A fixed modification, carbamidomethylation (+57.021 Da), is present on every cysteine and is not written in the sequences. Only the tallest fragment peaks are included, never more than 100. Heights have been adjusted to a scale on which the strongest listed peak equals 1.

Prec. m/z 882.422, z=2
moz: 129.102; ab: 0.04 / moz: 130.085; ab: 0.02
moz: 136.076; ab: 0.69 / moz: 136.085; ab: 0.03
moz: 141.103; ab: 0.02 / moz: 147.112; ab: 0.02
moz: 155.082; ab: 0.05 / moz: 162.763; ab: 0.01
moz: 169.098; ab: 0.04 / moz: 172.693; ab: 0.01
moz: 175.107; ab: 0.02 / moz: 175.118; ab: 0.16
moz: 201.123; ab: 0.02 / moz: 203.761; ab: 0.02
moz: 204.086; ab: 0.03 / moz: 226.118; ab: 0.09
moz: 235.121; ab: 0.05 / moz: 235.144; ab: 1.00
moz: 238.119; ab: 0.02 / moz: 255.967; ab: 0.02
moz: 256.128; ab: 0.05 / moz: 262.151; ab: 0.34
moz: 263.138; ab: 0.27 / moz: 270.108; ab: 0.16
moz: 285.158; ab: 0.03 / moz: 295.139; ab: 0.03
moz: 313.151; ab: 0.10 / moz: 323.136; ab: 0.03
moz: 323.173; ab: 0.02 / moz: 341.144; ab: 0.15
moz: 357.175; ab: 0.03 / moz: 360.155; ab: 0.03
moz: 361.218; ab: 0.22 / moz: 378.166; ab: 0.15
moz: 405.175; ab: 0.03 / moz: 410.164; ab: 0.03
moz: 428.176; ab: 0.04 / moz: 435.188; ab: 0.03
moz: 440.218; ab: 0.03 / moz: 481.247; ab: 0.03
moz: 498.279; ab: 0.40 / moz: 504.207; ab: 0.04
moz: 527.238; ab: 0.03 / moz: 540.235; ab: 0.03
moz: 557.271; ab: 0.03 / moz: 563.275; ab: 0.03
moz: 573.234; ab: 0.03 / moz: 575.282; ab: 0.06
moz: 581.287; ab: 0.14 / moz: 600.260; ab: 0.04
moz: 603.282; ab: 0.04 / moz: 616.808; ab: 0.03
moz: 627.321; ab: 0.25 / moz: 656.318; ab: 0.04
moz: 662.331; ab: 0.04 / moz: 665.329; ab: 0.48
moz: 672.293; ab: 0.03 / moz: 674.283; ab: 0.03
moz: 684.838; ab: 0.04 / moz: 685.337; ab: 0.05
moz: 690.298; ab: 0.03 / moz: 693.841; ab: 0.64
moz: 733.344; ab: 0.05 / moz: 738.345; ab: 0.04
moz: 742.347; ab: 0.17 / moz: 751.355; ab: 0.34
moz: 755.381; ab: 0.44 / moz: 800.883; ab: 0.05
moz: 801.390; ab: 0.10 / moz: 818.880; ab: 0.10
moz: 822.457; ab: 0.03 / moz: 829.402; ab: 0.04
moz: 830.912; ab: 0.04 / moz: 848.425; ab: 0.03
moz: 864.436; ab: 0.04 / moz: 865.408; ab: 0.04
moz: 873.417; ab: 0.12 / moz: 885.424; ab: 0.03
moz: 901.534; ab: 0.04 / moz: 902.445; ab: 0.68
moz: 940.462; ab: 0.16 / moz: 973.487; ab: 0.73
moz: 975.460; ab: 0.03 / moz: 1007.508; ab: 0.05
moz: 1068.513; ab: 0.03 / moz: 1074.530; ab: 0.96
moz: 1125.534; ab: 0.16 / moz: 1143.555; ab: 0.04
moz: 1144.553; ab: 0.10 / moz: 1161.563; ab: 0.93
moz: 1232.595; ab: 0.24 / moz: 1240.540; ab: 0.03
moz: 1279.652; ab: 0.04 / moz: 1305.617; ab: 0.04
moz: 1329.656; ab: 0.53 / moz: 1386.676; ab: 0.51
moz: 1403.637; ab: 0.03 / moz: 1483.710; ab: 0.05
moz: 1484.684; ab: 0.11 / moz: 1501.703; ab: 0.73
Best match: YVDGPASTAFQEHVSR
Estimated confidence: 0.99
Could also be: none found
Mods: none
Theoretical neutral mass: 1762.8275 Da
Explained intensity: 87%
Bonds covered: 15 of 15
Protein: Lanosterol synthase (LSS, P48449)
Protein positions: 349-364
Protein's organism: Homo sapiens
Annotation:
235.144  a(2)+
1074.530  y(9)+
1161.563  y(10)+
973.487  y(8)+
1501.703  y(14)+
136.076  imm. Y
902.445  y(7)+
693.841  y(13)++
1329.656  y(12)+
1386.676  y(13)+
665.329  y(12)++
755.381  y(6)+
498.279  y(4)+
262.151  y(2)+
751.355  y(14)++
263.138  b(2)+
627.321  y(5)+
1232.595  y(11)+
361.218  y(3)+
742.347  y(14)-H2O++
270.108  int(DGP)
175.118  y(1)+
378.166  b(3)+
341.144  int(DGPA)
581.287  y(10)++
873.417  precursor-H2O++
1484.684  b(14)-H2O+
313.151  int(GPAS)
1144.553  y(10)-NH3+
226.118  int(GPA)
575.282  a(6)+
256.128  int(PAS)
155.082  int(GP)
800.883  y(15)++
685.337  y(13)-NH3++
1483.710  y(14)-H2O+
684.838  y(13)-H2O++
603.282  b(6)+
738.345  y(6)-NH3+
656.318  y(12)-H2O++
169.098  int(PA)
1143.555  y(10)-H2O+
1403.637  b(13)+
885.424  y(7)-NH3+
435.188  b(4)+
357.175  int(PAST)
672.293  b(7)-H2O+
616.808  y(11)++
481.247  y(4)-NH3+
405.175  int(FQE)
360.155  b(3)-H2O+
238.119  int(PAS-H2O)
141.103  int(PA-CO)

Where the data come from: The sample derives from Homo sapiens. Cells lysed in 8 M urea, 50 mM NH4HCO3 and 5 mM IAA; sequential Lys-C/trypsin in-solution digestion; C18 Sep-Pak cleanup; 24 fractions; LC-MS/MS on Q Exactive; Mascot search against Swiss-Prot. Fragment ions were generated by HCD.